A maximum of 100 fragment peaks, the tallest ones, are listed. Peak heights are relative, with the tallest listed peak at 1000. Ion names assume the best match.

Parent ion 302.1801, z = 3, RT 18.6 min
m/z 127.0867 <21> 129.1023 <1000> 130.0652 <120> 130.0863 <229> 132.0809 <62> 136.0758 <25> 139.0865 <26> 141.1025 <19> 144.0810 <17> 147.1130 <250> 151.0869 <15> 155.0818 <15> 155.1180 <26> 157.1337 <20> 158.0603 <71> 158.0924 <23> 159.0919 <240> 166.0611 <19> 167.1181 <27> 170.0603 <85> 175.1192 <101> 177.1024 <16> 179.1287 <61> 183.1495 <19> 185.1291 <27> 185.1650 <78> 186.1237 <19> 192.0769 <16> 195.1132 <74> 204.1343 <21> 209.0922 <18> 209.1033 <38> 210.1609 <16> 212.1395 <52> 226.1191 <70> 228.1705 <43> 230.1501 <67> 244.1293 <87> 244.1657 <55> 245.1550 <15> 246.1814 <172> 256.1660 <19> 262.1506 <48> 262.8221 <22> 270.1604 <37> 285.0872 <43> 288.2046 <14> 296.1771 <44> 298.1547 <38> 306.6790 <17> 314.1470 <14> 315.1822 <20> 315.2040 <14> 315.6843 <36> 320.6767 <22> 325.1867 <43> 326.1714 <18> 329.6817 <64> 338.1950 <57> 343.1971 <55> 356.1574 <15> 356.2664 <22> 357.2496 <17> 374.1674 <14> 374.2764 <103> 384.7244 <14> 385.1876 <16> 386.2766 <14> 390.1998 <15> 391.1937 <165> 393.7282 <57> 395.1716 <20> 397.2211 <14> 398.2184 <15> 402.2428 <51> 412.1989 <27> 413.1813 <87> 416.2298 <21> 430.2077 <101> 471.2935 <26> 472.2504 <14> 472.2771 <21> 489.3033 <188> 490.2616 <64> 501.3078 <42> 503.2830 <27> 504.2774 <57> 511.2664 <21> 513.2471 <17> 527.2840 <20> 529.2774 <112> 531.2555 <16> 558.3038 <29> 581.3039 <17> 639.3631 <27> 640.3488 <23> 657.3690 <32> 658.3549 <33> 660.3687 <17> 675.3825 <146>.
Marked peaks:
147.1130  y1 +K
246.1814  y2 +V
374.2764  y3 +K
489.3033  y4 +D
245.1550  y4++
675.3825  y5 +W
338.1950  y5++
402.2428  y6++ +K
230.1501  b2 +TK
416.2298  b3 +W
531.2555  b4 +D
129.1023  y1-H2O
130.0863  y1-NH3
228.1705  y2-H2O
356.2664  y3-H2O
357.2496  y3-NH3
179.1287  y3-NH3++
471.2935  y4-H2O
472.2771  y4-NH3
657.3690  y5-H2O
658.3549  y5-NH3
329.6817  y5-NH3++
393.7282  y6-NH3++
212.1395  b2-H2O
398.2184  b3-H2O
513.2471  b4-H2O
296.1771  parent-H2O+++
343.1971  int DKV
430.2077  int KWD
529.2774  int WDKV
558.3038  int KWDK
159.0919  Imm-W
Assignment: TKWDKVK
Est. probability: 99%
Runners-up: none
Modified residues: none; Formula: C42H69N11O11; Precursor error: +0.7 ppm; Cleavages seen: 6 of 6; Protein's organism: Homo sapiens; Order not fixed by the main ion series: none

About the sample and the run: The sample was prepared from Homo sapiens. The sample: clinical group: histologically normal; time: fetal; material: heart; extract: basic reversed-phase peptide fractionation; method: basic reversed-phase fractionation, LTQ Orbitrap Elite; fraction: 07. The protease here was trypsin. Fragmentation = HCD.